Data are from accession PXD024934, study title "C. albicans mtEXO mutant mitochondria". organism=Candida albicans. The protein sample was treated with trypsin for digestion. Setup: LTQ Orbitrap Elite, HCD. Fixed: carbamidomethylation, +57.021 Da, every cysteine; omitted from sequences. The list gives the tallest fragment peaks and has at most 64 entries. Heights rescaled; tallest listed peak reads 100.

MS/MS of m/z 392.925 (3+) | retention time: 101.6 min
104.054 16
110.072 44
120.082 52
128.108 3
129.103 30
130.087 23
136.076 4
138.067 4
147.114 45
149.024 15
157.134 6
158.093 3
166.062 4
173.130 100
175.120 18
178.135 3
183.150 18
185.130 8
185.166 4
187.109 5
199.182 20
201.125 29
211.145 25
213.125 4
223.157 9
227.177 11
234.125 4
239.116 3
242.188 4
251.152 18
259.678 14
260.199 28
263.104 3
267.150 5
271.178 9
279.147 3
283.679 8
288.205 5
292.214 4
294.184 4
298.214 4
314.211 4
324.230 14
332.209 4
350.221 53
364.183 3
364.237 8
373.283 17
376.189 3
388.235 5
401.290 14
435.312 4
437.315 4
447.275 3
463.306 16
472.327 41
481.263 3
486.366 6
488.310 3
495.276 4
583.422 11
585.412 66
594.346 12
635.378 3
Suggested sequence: VLHIMPIILK, probability 99%
Mods: none | Intensity explained: 38% | Protein's organism: Candida albicans | Order taken from the database: V1-H3
Assigned peaks: 147.11 -> y1 +K | 260.20 -> y2 +L | 373.28 -> y3 +I | 486.37 -> y4 +I | 583.42 -> y5 +P | 292.21 -> y5(2+) | 350.22 -> b3 +VLH | 463.31 -> b4 +I | 594.35 -> b5 +M | 129.10 -> y1-H2O | 130.09 -> y1-NH3 | 242.19 -> y2-H2O | 332.21 -> b3-H2O | 185.17 -> a2 | 435.31 -> a4 | 324.23 -> internal-PII | 364.24 -> internal-LHI | 437.32 -> internal-PIIL | 495.28 -> internal-LHIM | 104.05 -> immonium M | 110.07 -> immonium H